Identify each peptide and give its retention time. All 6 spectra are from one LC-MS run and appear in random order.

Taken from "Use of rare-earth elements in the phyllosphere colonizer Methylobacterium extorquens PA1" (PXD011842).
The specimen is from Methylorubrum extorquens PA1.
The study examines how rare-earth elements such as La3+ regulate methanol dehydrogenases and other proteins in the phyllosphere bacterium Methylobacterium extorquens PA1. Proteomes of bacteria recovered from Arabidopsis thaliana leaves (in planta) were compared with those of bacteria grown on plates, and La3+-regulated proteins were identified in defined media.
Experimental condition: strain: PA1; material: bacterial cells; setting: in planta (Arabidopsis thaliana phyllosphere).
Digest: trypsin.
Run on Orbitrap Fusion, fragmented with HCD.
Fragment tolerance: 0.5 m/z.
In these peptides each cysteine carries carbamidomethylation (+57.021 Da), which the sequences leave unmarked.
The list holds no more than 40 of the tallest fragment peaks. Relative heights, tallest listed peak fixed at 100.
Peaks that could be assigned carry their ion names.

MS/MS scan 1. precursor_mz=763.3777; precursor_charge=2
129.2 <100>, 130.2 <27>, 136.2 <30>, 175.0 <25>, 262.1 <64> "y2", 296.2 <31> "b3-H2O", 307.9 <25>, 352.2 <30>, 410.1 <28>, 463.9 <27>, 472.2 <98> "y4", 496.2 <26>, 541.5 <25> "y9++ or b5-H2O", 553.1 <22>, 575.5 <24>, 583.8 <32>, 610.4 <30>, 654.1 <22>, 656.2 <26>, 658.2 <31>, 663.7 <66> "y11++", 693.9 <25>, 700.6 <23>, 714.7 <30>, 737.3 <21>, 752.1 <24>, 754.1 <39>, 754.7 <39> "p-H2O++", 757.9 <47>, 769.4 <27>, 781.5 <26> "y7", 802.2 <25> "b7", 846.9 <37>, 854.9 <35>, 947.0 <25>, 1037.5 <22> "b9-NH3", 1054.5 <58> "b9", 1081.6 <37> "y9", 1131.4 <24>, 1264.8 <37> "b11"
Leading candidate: LSLMNWGHDPLKD
Reliability: very high, 99%
tR = 67.5 min

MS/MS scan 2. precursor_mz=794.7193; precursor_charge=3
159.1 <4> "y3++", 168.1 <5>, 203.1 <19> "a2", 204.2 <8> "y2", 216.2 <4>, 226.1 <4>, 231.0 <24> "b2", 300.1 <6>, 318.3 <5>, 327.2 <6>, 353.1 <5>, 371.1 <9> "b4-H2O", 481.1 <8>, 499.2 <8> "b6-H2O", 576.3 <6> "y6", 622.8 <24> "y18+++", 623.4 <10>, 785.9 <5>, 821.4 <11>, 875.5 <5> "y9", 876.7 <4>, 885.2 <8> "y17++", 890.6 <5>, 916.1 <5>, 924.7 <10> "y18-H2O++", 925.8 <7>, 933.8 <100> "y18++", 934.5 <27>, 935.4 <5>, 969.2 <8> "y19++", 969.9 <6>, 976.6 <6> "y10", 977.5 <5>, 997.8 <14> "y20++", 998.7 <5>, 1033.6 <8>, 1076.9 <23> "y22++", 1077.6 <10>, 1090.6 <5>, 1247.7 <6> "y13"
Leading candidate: TESAGAPQTYESAITNGKGDSIGK
Reliability: very high, 99%
tR = 44.2 min

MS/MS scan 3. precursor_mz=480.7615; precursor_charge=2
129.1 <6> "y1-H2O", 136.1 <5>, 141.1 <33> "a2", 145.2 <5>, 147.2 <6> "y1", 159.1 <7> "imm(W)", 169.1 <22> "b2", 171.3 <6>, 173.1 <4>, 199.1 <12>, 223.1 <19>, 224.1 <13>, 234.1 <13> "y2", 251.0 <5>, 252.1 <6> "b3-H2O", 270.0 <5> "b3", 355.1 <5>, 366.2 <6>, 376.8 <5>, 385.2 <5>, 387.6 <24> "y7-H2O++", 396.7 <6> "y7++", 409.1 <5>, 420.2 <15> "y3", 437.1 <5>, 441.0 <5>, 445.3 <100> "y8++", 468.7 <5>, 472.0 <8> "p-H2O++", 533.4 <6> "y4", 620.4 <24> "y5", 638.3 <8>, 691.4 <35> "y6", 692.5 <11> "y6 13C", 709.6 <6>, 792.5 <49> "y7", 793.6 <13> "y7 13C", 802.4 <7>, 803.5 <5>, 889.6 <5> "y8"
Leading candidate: APTASLWSK
Reliability: very high, 99%
tR = 39.2 min

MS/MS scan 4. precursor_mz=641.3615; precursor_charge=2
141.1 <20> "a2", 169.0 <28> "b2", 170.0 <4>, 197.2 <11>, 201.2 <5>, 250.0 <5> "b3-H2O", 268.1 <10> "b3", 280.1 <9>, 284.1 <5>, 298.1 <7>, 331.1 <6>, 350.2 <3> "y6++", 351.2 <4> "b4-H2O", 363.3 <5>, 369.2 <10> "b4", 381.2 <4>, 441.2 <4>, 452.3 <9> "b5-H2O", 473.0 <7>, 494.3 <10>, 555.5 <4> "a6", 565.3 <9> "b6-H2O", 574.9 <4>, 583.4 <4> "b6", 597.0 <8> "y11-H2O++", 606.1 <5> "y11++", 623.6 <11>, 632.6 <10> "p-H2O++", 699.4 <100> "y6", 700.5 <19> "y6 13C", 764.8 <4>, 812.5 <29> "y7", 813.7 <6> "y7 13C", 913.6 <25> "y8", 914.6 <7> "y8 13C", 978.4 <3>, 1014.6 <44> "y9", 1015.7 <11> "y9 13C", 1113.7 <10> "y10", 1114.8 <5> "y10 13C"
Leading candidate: APVTTLPENLAR
Reliability: very high, 99%
tR = 50.5 min

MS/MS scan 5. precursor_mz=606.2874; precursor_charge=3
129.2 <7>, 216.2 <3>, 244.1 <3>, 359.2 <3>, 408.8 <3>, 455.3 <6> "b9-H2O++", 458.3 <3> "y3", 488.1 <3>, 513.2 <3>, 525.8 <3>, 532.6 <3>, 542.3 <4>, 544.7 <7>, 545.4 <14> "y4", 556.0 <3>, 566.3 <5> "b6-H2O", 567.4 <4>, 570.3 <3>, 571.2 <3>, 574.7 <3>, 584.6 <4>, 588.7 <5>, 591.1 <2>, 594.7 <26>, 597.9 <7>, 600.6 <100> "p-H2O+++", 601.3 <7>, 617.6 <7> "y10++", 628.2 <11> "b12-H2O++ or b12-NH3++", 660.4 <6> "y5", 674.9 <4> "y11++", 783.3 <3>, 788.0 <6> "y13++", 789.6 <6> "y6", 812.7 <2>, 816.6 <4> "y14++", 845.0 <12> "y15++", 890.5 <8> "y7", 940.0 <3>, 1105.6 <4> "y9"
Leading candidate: QGGPEDKSKTEDSPWR
Reliability: very high, 99%
tR = 18.9 min

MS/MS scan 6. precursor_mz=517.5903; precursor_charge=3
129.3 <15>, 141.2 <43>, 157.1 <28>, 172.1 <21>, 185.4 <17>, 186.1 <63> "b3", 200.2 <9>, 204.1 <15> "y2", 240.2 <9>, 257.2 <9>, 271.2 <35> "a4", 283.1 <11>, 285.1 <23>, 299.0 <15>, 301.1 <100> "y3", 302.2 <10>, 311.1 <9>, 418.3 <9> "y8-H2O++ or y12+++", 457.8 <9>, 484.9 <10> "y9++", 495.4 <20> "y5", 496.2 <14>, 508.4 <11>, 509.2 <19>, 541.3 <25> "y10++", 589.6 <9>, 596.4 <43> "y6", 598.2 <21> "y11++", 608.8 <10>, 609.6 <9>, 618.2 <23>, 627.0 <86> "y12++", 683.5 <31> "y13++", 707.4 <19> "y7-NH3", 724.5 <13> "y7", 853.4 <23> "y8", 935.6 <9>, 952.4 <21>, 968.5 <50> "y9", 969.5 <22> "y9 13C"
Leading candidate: GGALGNIDEQTGHPGK
Reliability: very high, 99%
tR = 26.5 min